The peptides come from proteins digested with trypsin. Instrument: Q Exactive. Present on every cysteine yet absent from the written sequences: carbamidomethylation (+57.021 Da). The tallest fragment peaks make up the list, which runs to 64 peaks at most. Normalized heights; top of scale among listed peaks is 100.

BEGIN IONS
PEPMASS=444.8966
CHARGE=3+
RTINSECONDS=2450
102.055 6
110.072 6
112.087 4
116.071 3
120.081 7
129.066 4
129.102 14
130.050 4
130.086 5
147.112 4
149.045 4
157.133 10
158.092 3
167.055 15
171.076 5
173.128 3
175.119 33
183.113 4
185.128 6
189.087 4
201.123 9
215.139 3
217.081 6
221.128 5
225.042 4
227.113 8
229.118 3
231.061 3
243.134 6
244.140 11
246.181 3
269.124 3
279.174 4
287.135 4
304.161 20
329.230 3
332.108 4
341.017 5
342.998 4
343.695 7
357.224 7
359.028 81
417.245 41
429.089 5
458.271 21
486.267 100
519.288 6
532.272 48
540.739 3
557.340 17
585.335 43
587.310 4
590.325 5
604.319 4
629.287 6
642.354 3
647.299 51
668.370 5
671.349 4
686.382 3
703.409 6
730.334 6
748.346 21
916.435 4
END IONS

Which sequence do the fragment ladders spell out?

The uncharged mass of the precursor at m/z 444.8966 (3+) is 1331.668 Da.

y series read C-terminus first; origin at water plus a proton (19.018):
y1 175.119: +156.101 = R
y2 304.161: +129.042 = E
y3 417.245: +113.084 = L/I
y4 532.272: +115.027 = D
y5 647.299: +115.027 = D
y6 748.346: +101.047 = T
Intact peptide (MH+) less the final y ion: 584.33 = an unresolved gap

b series, N-terminal residue first, counted from a proton (1.007):
b2 244.140: +243.133 = a mass that would fit D + K, or R + S
b3 357.224: +113.084 = L/I
b4 486.267: +129.043 = E
b5 585.335: +99.068 = V
b6 686.382: +101.047 = T
b8 916.435: +230.053 = possibly D + D
The whole peptide (MH+ - H2O) lies 398.23 above the last b ion, matching an unresolved gap

Result: (243.133 Da)LEVTDDLER, incomplete where a mass is shown. Leu and Ile weigh the same, so both are written L.

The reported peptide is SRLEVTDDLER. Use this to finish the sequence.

243.133 Da is SR, whose residues add up to 243.133.
The whole peptide comes to 1331.668 Da, against 1331.668 measured.

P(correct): 0.99
Peak labels: 102.055: immonium E; 112.087: immonium R-NH3; 158.092: y1-NH3; 173.128: int VT-CO; 175.119: y1; 183.113: int VT-H2O; 189.087: int TD-CO; 201.123: int VT; 215.139: int LE-CO; 217.081: int TD; 227.113: b2-NH3; 229.118: int EV; 231.061: int DD; 243.134: int LE; 244.140: b2; 287.135: y2-NH3; 304.161: y2; 329.230: a3; 332.108: int TDD; 343.695: b6(2+); 357.224: b3; 417.245: y3; 458.271: a4; 486.267: b4; 532.272: y4; 557.340: a5; 585.335: b5; 629.287: y5-H2O; 647.299: y5; 668.370: b6-H2O; 686.382: b6; 730.334: y6-H2O; 748.346: y6; 916.435: b8